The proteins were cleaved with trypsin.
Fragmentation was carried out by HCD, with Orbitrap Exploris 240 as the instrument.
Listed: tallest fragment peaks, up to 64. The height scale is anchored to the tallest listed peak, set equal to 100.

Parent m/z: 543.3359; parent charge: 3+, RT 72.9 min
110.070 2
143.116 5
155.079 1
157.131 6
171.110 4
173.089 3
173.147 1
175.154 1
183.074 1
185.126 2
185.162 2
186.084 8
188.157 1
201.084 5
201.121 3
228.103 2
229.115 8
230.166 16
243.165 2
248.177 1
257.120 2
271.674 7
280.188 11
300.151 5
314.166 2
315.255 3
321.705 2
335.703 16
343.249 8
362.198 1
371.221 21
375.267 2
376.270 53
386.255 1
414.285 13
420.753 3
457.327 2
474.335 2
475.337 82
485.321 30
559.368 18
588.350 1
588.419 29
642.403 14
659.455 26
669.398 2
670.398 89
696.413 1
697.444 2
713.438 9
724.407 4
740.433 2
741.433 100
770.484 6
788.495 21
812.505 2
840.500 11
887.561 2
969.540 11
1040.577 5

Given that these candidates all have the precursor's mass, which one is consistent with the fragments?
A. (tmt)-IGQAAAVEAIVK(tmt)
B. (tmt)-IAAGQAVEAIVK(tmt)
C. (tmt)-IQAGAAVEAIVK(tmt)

B

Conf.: almost certain, 99%
Ion assignments:
m/z 376.27: y1+
m/z 475.34: y2+
m/z 588.42: y3+
m/z 659.46: y4+
m/z 788.50: y5+
m/z 887.56: y6+
m/z 343.25: b1+
m/z 414.29: b2+
m/z 485.32: b3+
m/z 670.40: b5+
m/z 741.43: b6+
m/z 840.50: b7+
m/z 969.54: b8+
m/z 1040.58: b9+
m/z 770.48: y5-H2O+
m/z 724.41: b6-NH3+
m/z 315.26: a1+
m/z 457.33: a3+
m/z 642.40: a5+
m/z 713.44: a6+
m/z 812.51: a7+
m/z 143.12: AV-CO internal
m/z 157.13: AI-CO internal
m/z 171.11: AV internal
m/z 173.09: EA-CO internal
m/z 183.07: EA-H2O internal
m/z 185.13: AI internal
m/z 186.08: GQ internal
m/z 201.08: EA internal
m/z 201.12: VE-CO internal
m/z 229.12: VE internal
m/z 257.12: AGQ internal
m/z 300.15: AVE internal
m/z 314.17: EAI internal
m/z 230.17: cleaved tag